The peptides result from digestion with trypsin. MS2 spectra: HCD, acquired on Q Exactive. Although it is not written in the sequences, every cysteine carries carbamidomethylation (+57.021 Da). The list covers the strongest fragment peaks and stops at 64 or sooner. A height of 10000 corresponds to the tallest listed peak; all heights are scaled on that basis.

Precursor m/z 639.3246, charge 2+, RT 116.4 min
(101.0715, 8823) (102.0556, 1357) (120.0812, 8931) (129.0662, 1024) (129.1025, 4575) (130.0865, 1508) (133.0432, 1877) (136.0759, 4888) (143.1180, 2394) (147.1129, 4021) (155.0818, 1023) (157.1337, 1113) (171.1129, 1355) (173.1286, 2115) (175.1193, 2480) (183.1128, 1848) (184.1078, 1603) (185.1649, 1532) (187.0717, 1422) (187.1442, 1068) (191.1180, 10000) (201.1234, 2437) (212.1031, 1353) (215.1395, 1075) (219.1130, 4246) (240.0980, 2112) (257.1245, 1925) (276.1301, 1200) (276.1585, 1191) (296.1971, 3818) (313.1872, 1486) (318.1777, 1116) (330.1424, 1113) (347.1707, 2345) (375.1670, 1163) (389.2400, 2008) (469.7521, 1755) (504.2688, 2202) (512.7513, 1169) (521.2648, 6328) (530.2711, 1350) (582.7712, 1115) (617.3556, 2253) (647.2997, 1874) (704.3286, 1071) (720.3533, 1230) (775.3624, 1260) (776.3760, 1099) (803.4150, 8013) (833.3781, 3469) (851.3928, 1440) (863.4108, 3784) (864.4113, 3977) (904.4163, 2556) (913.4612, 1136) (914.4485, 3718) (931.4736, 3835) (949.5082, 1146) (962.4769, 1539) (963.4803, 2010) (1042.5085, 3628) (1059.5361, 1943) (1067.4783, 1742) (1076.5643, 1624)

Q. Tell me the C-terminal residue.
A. Lysine, symbol K.

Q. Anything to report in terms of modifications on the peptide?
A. No, there is none to report.

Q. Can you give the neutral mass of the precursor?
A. Subtract 1.00728 from the m/z and multiply the result by 2: 1276.635 Da.

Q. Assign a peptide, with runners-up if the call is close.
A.
- AFQQGELDLEK - 99%

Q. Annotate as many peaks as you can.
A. 191.1180 = a2, 120.0812 = immonium F, 101.0715 = immonium Q, 803.4150 = y7, 521.2648 = y9-H2O++, 129.1025 = y1-H2O, 219.1130 = b2, 147.1129 = y1, 931.4736 = y8, 914.4485 = y8-NH3, 1042.5085 = y9-NH3, 347.1707 = b3, 617.3556 = y5, 504.2688 = y4, 389.2400 = y3, 1059.5361 = y9, 257.1245 = internal-QQ, 130.0865 = y1-NH3, 187.0717 = internal-GE, 102.0556 = immonium E, 530.2711 = y9++, 276.1585 = y2, 913.4612 = y8-H2O, 330.1424 = b3-NH3

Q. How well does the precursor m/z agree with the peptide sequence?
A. m/z calculated: 639.3222. Resulting error: +3.7 ppm.

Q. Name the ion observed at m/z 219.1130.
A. The m/z 219.1130 peak is b2, meaning the first 2 residues (AF), charge 1+.